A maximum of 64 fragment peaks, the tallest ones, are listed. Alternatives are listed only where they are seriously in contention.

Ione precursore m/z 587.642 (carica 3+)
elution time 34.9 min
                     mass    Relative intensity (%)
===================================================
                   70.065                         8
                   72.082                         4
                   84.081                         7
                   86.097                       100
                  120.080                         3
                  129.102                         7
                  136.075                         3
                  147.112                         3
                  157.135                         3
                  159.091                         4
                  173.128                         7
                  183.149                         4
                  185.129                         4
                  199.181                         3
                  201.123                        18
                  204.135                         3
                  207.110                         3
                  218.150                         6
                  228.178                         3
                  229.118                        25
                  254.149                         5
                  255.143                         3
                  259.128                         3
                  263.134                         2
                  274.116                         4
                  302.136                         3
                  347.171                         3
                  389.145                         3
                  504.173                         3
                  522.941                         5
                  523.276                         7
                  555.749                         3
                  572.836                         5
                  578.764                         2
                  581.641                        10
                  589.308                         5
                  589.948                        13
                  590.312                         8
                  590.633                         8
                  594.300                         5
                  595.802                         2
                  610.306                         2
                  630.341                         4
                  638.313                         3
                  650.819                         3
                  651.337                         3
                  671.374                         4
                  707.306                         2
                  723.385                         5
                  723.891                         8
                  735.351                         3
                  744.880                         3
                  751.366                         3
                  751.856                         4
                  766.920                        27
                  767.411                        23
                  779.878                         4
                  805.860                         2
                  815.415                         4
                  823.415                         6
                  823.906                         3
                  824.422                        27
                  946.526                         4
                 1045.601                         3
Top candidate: IDSWDVVFKPENIAK (confidence 99%)
Mods: none | Share of listed intensity explained: 64% | Bond coverage: 10 of 14 | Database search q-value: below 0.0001 | Source protein: Spermidine/putrescine ABC transporter-periplasmic subunit (spuD, Q88CJ9) | Taxon: Pseudomonas putida | Measured neutral mass: 1759.904 Da | Order taken from the database: W4-D5, F8-K9, E11-I13
Peaks accounted for:
mz,ion
70.065,immonium P
72.082,immonium V
84.081,immonium K-NH3
86.097,immonium L/I
120.080,immonium F
129.102,y(1)-H2O
147.112,y(1)
157.135,internal IA-CO
159.091,immonium W
185.129,internal IA
201.123,a(2)
218.150,y(2)
229.118,b(2)
274.116,internal SW
389.145,internal DSW
504.173,internal DSWD
572.836,y(10)++
581.641,prec-H2O+++
594.300,b(10)++
671.374,y(6)
723.385,y(12)++
723.891,y(12)++ isotope
766.920,y(13)++
815.415,y(14)-H2O++
824.422,y(14)++
946.526,y(8)
1045.601,y(9)

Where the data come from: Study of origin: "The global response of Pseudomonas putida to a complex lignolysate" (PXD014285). Sample origin: Pseudomonas putida KT2440. The sample: strain: KT2440; material: cell pellet; time: 10 hours. Protease for the digest: trypsin. Analysis was carried out on 6550 iFunnel Q-TOF LC/MS.